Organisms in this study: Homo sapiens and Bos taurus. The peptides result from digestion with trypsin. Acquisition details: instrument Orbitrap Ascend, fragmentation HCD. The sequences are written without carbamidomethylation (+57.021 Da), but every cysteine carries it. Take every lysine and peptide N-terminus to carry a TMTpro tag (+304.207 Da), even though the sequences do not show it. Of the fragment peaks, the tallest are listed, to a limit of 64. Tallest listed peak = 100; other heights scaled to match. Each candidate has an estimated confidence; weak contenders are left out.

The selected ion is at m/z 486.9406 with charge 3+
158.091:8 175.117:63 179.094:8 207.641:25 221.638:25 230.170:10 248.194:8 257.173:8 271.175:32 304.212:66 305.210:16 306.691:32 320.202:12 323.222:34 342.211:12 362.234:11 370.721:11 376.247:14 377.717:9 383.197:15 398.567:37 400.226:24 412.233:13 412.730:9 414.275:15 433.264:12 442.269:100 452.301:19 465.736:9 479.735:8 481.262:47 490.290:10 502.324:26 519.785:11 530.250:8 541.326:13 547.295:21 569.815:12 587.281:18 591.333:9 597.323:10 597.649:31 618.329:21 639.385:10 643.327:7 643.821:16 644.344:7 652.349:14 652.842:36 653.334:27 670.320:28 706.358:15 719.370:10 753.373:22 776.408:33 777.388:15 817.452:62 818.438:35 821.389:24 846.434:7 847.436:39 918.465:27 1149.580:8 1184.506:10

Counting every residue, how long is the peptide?
Length: 11 residues.

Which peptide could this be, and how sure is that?
HVAAGTAFPQR
Reliability: 0.99
Close rivals: none in contention

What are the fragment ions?
ion	m/z
b1	442.269
y1	175.117
p-NH3 3+	481.262
y8	847.436
y7	776.408
b2 2+	271.175
b3 2+	306.691
y9	918.465
b1 2+	221.638
y3	400.226
y5	618.329
y4	547.295
intact tag	305.210
y3-NH3	383.197
a1	414.275
b6-H2O 2+	412.233
b4 2+	342.211
b9-H2O 2+	569.815
b5 2+	370.721
y6	719.370
y1-NH3	158.091
Further peaks fit a co-eluting peptide: GAGTDDHTLIR (3+), giving b3 490.290, b4 591.333, y5 639.385, b5 706.358, b6 821.389